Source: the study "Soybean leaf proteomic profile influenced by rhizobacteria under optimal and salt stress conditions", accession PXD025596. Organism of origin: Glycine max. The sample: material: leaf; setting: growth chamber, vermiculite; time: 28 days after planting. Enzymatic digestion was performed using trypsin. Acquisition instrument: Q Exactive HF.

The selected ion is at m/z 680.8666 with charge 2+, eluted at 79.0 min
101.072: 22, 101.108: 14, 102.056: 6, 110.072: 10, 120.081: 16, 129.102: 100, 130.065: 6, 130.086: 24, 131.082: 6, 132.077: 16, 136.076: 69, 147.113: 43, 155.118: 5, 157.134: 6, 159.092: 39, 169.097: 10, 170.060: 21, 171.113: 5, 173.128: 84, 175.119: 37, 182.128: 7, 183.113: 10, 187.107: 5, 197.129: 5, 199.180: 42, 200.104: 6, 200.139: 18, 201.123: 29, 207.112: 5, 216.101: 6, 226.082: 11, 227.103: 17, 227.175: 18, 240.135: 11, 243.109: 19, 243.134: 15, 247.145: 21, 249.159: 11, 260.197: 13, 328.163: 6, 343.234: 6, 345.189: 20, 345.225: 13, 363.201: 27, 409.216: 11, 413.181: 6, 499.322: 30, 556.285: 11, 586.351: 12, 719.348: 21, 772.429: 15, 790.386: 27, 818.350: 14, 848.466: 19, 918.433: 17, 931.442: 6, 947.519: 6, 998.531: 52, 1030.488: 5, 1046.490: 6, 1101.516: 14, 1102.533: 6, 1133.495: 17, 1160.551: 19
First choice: KAYPEWSPAAIK (firm, 99%)
Modified residues: none | Calculated mass: 1359.7187 Da | Matched intensity: 45% | Bond coverage: 8 of 11 | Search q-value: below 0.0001 | Precursor neutral mass: 1359.719 Da
Marked peaks:
101.108	a(1)
102.056	immonium E
129.102	y(1)-H2O
130.086	y(1)-NH3
136.076	immonium Y
147.113	y(1)
159.092	immonium W
182.128	b(2)-H2O
183.113	b(2)-NH3
200.139	b(2)
240.135	int. PAA
260.197	y(2)
345.189	b(3)-H2O
363.201	b(3)
413.181	int. PEW
499.322	y(5)
586.351	y(6)
772.429	y(7)
998.531	y(9)
1030.488	b(9)
1101.516	b(10)